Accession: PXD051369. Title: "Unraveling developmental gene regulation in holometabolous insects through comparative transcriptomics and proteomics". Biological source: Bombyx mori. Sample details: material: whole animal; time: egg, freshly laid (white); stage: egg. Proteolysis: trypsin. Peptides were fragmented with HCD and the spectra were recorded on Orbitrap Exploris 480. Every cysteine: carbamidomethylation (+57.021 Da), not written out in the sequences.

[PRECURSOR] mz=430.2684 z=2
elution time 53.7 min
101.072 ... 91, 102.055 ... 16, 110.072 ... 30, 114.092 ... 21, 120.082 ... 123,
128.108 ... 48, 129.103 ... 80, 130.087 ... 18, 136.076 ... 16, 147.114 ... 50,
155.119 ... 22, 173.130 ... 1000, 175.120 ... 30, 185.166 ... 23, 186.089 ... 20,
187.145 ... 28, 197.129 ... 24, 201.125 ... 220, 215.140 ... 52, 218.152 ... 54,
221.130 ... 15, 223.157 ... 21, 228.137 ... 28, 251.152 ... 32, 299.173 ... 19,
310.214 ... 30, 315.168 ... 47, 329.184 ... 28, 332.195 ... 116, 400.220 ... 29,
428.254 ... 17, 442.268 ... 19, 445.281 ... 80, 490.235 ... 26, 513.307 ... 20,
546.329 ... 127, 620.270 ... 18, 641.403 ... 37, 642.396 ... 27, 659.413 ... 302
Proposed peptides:
#1 TVLTLNAK | near certain, 99%
Calculated monoisotopic mass: 858.5175 Da
Precursor mass error: +5.6 ppm
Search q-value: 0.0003
Organism: Bombyx mori
Neutral mass: 858.522 Da
Residues the ladder does not order: T1-V2
Peaks accounted for: [(129.10, "y1-H2O"), (130.09, "y1-NH3"), (147.11, "y1"), (173.13, "a2"), (186.09, "NA internal"), (187.15, "LT-CO internal"), (197.13, "LT-H2O internal"), (201.13, "b2"), (215.14, "LT internal"), (218.15, "y2"), (228.14, "LN internal"), (299.17, "LNA internal"), (315.17, "y3-NH3"), (329.18, "TLN internal"), (332.20, "y3"), (400.22, "TLNA internal"), (428.25, "y4-NH3"), (442.27, "LTLN internal"), (445.28, "y4"), (546.33, "y5"), (641.40, "y6-H2O"), (659.41, "y6")]